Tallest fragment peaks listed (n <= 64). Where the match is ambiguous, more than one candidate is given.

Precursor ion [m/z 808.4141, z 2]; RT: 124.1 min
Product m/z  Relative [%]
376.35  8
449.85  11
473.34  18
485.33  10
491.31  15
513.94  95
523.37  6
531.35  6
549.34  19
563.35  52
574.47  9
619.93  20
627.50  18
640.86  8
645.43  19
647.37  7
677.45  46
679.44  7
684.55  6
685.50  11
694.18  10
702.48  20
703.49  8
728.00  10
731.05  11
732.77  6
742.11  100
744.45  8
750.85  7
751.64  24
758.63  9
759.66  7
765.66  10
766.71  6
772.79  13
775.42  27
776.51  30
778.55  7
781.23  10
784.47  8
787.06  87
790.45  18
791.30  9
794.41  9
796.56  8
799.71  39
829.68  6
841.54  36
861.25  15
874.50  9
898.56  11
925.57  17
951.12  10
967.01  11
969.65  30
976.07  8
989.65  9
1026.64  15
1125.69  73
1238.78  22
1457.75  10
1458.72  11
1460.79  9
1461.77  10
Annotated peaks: 491.31 [y(4)]; 647.37 [y(6)]; 775.42 [y(8)]; 874.50 [y(9)]; 989.65 [y(10)]; 627.50 [b(3)]; 841.54 [b(5)]; 898.56 [b(6)]; 449.85 [b(6)^2]; 969.65 [b(7)]; 485.33 [b(7)^2]; 1026.64 [b(8)]; 513.94 [b(8)^2]; 1125.69 [b(9)]; 563.35 [b(9)^2]; 1238.78 [b(10)]; 619.93 [b(10)^2]; 677.45 [b(11)^2]; 742.11 [b(12)^2]; 473.34 [y(4)-H2O]; 799.71 [prec-H2O^2]
Candidate: [+229.1629]-HFIDVGAGVIDED
Match confidence: 99%
Other candidates: none found
Modified residues: a TMT 6/10/11-plex tag on the N-terminus
Elemental formula: C69[13C]4H111N16[15N]O24
Calculated monoisotopic mass: 1614.8092 Da
Cleavages seen: 10 of 12
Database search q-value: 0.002
Observed mass: 1614.814 Da
Specificity: one end was not made by the enzyme

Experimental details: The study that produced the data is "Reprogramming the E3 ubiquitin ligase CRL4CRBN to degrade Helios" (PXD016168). Species sampled: Homo sapiens. The sample: run type: fraction series; strain: Jurkat; material: cells; health: T-cell acute lymphoblastic leukemia cell line; time: 4 hours; tmt channels: vehicle (DMSO) x3, ALV1 1 µM, ALV2 1 µM; fraction: 21. The enzyme used for digestion was trypsin. Instrument: Orbitrap Fusion Lumos; fragmentation: CID. Fragment masses are of low resolution, good to about 0.5 m/z.